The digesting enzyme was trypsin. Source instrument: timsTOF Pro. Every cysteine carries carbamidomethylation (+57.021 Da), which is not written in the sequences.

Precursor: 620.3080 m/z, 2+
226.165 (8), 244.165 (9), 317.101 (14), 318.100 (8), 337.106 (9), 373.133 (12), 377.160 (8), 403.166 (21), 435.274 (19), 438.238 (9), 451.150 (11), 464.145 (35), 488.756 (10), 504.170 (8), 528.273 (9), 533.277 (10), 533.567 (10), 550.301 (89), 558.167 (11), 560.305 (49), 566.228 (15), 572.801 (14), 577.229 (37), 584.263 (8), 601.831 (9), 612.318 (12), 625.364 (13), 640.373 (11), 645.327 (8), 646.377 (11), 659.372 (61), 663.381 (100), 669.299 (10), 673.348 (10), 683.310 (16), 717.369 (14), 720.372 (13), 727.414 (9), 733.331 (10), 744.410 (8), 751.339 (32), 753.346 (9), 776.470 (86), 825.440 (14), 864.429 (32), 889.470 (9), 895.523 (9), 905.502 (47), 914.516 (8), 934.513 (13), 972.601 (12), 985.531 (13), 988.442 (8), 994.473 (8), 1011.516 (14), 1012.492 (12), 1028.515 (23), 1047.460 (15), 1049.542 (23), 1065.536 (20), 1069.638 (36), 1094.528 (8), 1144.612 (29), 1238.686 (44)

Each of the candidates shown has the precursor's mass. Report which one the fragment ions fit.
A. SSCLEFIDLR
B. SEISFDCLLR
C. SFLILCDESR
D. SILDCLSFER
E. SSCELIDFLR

SSCELIDFLR, labeled E. Matched b and y ions: 5 for A, 0 for B, 0 for C, 0 for D and 9 for E.

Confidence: 0.99
Peaks accounted for: 403.17 int CEL; 435.27 y3; 464.15 b4; 533.28 y8²⁺; 550.30 y4; 577.23 b5; 663.38 y5; 776.47 y6; 905.50 y7; 1065.54 y8